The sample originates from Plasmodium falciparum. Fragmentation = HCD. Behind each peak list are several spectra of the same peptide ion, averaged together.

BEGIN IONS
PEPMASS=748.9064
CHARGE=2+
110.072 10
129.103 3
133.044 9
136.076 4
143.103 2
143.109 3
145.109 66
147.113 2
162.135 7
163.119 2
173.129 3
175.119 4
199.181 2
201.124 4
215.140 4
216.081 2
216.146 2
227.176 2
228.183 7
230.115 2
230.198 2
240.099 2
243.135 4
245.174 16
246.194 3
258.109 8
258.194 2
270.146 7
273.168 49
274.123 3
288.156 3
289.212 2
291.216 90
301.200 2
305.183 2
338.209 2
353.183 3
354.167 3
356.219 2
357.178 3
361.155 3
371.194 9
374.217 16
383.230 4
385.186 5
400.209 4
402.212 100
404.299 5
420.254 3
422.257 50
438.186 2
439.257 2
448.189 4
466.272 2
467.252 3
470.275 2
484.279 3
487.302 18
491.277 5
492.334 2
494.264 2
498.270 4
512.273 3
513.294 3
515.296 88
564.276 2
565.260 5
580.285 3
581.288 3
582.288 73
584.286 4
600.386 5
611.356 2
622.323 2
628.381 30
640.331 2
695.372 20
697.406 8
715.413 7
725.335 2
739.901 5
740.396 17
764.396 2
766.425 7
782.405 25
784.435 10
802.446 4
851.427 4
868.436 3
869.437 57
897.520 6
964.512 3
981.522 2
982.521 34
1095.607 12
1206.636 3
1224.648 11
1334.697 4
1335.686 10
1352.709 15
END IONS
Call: [iTRAQ4plex]-QEIISSIC[Carbamidomethyl]MK[iTRAQ4plex]
Probability: 99%
Mods: an iTRAQ 4-plex tag on the N-terminus, carbamidomethylation on C8 and an iTRAQ 4-plex tag on K10
Calculated mass: 1495.7982 Da
Share of listed intensity explained: 82%
Interpreted peaks:
291.216,y1
422.257,y2
582.288,y3
695.372,y4
782.405,y5
869.437,y6
982.521,y7
1095.607,y8
1224.648,y9
273.168,b1
402.212,b2
515.296,b3
628.381,b4
715.413,b5
802.446,b6
564.276,y3-H2O
565.260,y3-NH3
764.396,y5-H2O
851.427,y6-H2O
964.512,y7-H2O
385.186,b2-NH3
498.270,b3-NH3
611.356,b4-NH3
697.406,b5-H2O
784.435,b6-H2O
897.520,b7-H2O
245.174,a1
374.217,a2
487.302,a3
600.386,a4
739.901,p-H2O++
740.396,p-NH3++
173.129,int(IS-CO)
199.181,int(II-CO)
201.124,int(IS)
215.140,int(EI-CO)
227.176,int(II)
243.135,int(EI)
270.146,int(ISS-H2O)
274.123,int(IC[Carbamidomethyl])
288.156,int(ISS)
338.209,int(EII-H2O)
356.219,int(EII)
361.155,int(SIC[Carbamidomethyl])
448.189,int(SSIC[Carbamidomethyl])
133.044,immonium C(cam)
145.109,cleaved tag